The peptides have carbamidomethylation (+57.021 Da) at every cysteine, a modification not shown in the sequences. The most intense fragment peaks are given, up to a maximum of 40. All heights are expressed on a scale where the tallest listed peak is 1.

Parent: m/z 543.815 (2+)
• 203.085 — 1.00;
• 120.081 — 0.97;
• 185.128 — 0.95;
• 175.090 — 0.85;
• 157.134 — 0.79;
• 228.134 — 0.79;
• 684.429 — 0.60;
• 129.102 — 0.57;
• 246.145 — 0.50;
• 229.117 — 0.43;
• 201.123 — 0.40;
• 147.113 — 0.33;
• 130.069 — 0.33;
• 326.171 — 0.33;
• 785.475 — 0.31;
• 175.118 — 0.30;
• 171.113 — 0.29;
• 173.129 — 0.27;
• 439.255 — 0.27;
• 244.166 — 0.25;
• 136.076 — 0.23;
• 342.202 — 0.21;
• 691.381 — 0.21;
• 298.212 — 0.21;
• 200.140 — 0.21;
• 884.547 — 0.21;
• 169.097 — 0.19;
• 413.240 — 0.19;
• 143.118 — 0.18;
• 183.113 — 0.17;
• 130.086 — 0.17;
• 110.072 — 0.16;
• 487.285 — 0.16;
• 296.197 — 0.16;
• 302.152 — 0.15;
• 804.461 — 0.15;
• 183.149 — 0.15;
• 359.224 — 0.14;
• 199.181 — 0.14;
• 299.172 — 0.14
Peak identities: y1 at 147.113; y6 at 684.429; y7 at 785.475; y8 at 884.547; b2 at 203.085; b3 at 302.152; y1-H2O at 129.102; y1-NH3 at 130.086; a2 at 175.090; internal-PLD at 326.171; internal-LDL at 342.202; internal-PLDL at 439.255
Ranked matches:
* MAVTPLDLVK: 80%
Precursor neutral mass: 1085.615 Da

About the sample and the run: The proteins were cleaved with trypsin. Acquisition was done on Q Exactive.